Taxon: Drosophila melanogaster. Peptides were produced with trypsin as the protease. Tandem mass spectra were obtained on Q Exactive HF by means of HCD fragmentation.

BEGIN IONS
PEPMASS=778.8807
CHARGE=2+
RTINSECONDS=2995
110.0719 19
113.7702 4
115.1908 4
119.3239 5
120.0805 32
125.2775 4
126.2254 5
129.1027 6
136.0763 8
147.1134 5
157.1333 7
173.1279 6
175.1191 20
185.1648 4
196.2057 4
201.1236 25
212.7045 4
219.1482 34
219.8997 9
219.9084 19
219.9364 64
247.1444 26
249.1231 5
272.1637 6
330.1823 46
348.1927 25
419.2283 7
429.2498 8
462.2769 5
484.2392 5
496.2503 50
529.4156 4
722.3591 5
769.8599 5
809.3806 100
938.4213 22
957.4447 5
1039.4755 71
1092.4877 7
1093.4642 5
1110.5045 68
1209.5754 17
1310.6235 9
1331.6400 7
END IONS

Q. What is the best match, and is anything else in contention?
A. VFTVATEPTDGYTR (confidence 99%)

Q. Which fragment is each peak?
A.
m/z 175.1191: y1
m/z 496.2503: y4
m/z 809.3806: y7
m/z 938.4213: y8
m/z 1039.4755: y9
m/z 1110.5045: y10
m/z 1209.5754: y11
m/z 1310.6235: y12
m/z 247.1444: b2
m/z 348.1927: b3
m/z 1092.4877: y10-H2O
m/z 330.1823: b3-H2O
m/z 429.2498: b4-H2O
m/z 219.1482: a2
m/z 173.1279: TV-CO internal
m/z 201.1236: TV internal
m/z 249.1231: FT internal
m/z 419.2283: FTVA internal
m/z 120.0805: immonium F
m/z 136.0763: immonium Y

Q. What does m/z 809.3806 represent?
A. The signal at m/z 809.3806 is annotated y7: the last 7 residues (PTDGYTR), charge 1+.